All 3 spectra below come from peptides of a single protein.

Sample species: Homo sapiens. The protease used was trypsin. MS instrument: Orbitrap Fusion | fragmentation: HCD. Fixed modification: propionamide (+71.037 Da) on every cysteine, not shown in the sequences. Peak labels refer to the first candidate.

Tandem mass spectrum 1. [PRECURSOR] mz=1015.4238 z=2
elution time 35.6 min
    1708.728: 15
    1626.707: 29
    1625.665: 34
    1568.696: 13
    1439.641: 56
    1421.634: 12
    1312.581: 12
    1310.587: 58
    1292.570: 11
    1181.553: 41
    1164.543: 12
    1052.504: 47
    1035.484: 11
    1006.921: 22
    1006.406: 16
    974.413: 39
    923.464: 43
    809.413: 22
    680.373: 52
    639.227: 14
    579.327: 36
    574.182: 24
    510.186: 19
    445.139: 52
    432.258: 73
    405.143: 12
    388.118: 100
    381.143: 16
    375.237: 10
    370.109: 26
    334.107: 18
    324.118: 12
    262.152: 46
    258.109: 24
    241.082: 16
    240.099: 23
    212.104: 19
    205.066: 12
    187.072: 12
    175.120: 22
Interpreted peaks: 175.12 y1, 187.07 internal-GE, 205.07 internal-M(+15.99)G, 240.10 b2-H2O, 241.08 b2-NH3, 258.11 b2, 262.15 y2, 334.11 internal-EM(+15.99)G, 375.24 y3, 388.12 b3-NH3, 405.14 b3, 432.26 y4, 445.14 b4-NH3, 574.18 b5-NH3, 579.33 y5, 680.37 y6, 809.41 y7, 923.46 y8, 1006.41 prec-H2O++, 1006.92 prec-NH3++, 1035.48 y9-NH3, 1052.50 y9, 1181.55 y10, 1292.57 y11-H2O, 1310.59 y11, 1421.63 y12-H2O, 1439.64 y12, 1568.70 y13, 1708.73 y15-CH4SO
Potential peptides:
#1 QEM(+15.99)GEEEEENETFGLSR, almost certain

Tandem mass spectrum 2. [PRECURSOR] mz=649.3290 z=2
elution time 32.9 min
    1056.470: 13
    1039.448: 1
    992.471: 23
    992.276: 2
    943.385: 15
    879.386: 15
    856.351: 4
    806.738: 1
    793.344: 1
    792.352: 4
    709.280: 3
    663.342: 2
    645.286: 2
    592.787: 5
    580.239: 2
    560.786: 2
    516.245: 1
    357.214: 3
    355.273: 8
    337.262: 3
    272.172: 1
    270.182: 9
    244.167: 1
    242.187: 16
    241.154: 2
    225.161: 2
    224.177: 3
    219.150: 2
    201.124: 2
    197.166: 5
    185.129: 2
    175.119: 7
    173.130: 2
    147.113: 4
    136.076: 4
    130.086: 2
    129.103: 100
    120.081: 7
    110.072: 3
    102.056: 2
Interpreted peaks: 102.06 imm. E, 120.08 imm. F, 175.12 y1, 224.18 b2-H2O, 225.16 b2-NH3, 242.19 b2, 337.26 b3-H2O, 355.27 b3, 516.25 y4-CH4SO, 560.79 y9-CH4SO++, 580.24 y4, 592.79 y9++, 645.29 y5-CH4SO, 709.28 y5, 792.35 y6-CH4SO, 856.35 y6, 879.39 y7-CH4SO, 943.39 y7, 992.47 y8-CH4SO, 1039.45 y8-NH3, 1056.47 y8
Potential peptides:
#1 LKLSFEEM(+15.99)ER, almost certain

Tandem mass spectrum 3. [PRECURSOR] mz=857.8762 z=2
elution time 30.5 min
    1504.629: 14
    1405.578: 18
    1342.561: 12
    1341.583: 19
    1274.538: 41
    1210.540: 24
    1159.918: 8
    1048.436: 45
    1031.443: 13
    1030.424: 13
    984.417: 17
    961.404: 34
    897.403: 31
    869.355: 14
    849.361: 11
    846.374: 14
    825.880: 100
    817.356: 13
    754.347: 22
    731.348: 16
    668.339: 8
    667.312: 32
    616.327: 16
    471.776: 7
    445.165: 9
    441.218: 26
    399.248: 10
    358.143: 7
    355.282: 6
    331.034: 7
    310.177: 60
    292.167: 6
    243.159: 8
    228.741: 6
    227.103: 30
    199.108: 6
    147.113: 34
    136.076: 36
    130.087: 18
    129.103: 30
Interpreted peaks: 129.10 y1-H2O, 130.09 y1-NH3, 136.08 imm. Y, 147.11 y1, 199.11 internal-PE-CO, 227.10 internal-PE, 243.16 a2, 292.17 y2-H2O, 310.18 y2, 358.14 internal-PEM, 441.22 y3, 616.33 b5, 667.31 y5, 731.35 b6, 754.35 y6, 825.88 prec-CH4SO++, 846.37 b7, 849.36 prec-NH3++, 897.40 b8-CH4SO, 961.40 b8, 984.42 y8, 1030.42 b9-H2O, 1048.44 b9, 1210.54 b11-CH4SO, 1274.54 b11, 1341.58 b12-CH4SO, 1405.58 b12
Potential peptides:
#1 RNM(+15.99)VVDDDSPEMYK, almost certain

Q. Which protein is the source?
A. Nexilin (NEXN, Q0ZGT2).

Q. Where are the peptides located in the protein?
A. LKLSFEEMER (310-319), RNMVVDDDSPEMYK (349-362), QEMGEEEEENETFGLSR (413-429).

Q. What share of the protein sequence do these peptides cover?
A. Coverage: 41 of 675 residues, 6%.